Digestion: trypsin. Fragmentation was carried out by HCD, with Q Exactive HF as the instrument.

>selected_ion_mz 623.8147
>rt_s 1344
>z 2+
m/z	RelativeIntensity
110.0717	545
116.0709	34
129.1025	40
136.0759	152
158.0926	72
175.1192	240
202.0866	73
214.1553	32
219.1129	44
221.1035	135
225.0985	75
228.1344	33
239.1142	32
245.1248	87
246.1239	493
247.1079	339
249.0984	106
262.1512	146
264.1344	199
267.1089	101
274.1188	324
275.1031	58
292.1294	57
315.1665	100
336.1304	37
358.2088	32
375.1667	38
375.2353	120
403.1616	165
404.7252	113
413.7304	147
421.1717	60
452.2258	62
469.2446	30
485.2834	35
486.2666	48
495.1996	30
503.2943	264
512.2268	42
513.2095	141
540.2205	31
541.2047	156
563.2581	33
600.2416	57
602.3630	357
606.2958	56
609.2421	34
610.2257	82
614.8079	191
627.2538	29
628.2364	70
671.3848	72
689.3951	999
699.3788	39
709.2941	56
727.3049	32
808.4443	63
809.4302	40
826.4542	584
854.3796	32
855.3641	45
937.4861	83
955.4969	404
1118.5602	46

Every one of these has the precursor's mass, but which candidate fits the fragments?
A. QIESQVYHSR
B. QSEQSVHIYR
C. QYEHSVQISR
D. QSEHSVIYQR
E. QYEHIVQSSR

Final answer: C, QYEHSVQISR.

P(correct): 0.99
Peak assignments: 110.0717 = imm. H; 136.0759 = imm. Y; 158.0926 = y1-NH3; 175.1192 = y1; 225.0985 = internal HS; 228.1344 = internal VQ; 239.1142 = internal EH-CO; 245.1248 = y2-NH3; 249.0984 = internal EH-H2O; 262.1512 = y2; 264.1344 = a2; 267.1089 = internal EH; 274.1188 = b2-H2O; 275.1031 = b2-NH3; 292.1294 = b2; 315.1665 = internal SVQ; 358.2088 = y3-NH3; 375.2353 = y3; 403.1616 = b3-H2O; 404.7252 = y7-H2O++; 413.7304 = y7++; 421.1717 = b3; 452.2258 = internal HSVQ; 469.2446 = y8-H2O++; 485.2834 = y4-H2O; 486.2666 = y4-NH3; 503.2943 = y4; 540.2205 = b4-H2O; 541.2047 = b4-NH3; 602.3630 = y5; 614.8079 = parent-H2O++; 627.2538 = b5-H2O; 628.2364 = b5-NH3; 671.3848 = y6-H2O; 689.3951 = y6; 727.3049 = b6-NH3; 808.4443 = y7-H2O; 809.4302 = y7-NH3; 826.4542 = y7; 854.3796 = b7-H2O; 855.3641 = b7-NH3; 937.4861 = y8-H2O; 955.4969 = y8; 1118.5602 = y9